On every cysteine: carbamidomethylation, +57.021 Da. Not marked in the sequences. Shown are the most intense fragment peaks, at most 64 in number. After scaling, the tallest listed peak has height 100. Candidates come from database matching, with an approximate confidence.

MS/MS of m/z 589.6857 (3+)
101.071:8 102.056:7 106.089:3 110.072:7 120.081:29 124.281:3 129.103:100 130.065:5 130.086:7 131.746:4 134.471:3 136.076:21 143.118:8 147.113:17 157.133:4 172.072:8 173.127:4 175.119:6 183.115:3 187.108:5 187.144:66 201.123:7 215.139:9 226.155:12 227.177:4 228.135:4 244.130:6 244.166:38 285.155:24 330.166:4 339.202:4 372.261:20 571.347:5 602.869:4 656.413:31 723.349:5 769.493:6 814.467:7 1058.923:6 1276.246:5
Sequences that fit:
  TLDKLIENAINGIKPK (near certain)
PTMs: none; Precursor error: +2.9 ppm; Explained intensity: 66%; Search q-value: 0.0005
Peaks accounted for:
102.06	imm E
129.10	y1-H2O
130.09	y1-NH3
147.11	y1
187.14	a2
215.14	b2
226.16	y2-H2O
244.17	y2
285.16	int(ING)
330.17	b3
372.26	y3
571.35	b5
656.41	y6
769.49	y7

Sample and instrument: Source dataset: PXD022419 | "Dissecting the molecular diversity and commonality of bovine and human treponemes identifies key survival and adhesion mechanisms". Sample conditions: material: cell pellet. The digesting enzyme was trypsin. The instrument in this experiment was Q Exactive.